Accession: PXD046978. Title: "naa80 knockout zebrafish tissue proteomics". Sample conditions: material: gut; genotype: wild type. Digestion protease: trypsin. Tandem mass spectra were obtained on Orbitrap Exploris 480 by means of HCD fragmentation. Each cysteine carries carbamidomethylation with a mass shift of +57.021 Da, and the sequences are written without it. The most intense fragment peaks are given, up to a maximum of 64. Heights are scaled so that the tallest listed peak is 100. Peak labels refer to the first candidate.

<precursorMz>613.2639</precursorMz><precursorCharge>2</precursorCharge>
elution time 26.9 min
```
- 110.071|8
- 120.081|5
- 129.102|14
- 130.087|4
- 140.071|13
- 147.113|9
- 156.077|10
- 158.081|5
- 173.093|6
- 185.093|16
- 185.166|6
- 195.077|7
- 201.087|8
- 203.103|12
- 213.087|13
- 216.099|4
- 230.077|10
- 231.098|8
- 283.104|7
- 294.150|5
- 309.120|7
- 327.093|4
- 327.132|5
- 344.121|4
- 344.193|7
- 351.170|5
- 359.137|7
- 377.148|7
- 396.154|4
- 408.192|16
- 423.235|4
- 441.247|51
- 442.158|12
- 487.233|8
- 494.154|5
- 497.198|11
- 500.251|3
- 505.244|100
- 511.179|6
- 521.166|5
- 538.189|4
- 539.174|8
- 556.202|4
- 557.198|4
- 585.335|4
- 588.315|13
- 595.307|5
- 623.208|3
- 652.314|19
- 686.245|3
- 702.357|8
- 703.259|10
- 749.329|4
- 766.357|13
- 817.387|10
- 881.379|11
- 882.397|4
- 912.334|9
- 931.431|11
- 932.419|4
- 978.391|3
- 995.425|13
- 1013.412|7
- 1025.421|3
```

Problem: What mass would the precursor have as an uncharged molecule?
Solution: 1224.513 Da, i.e. (m/z − 1.00728) × 2.

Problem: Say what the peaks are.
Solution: y1 +K = 147.113 | y2 +M(ox) = 294.150 | y3 +G = 351.170 | y4 +G = 408.192 | y5 +P = 505.244 | y6 +F = 652.314 | y7 +N = 766.357 | y8 +D = 881.379 | y9 +N = 995.425 | b2 +ET = 231.098 | y1-H2O = 129.102 | y1-NH3 = 130.087 | y4-CH4SO = 344.193 | y5-CH4SO = 441.247 | y6-CH4SO = 588.315 | y7-CH4SO = 702.357 | y7-NH3 = 749.329 | y8-CH4SO = 817.387 | y9-CH4SO = 931.431 | b2-H2O = 213.087 | b3-H2O = 327.132 | b4-H2O = 442.158 | b5-H2O = 556.202 | a2 = 203.103 | internal TN = 216.099 | internal ND = 230.077 | internal NDN = 344.121 | internal PGGM(ox) = 359.137 | internal DNF = 377.148 | imm(F) = 120.081

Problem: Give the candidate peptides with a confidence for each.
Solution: ETNDNFPGGM(ox)K
Certainty: very high
Not ruled out: nothing close

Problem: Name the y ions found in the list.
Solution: y1, y2, y3, y4, y5, y6, y7, y8 and y9.

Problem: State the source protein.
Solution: chymotrypsin (ctrb.1, Q7SX97), residues 143 to 153 (not unique: other genes encoding it, 1).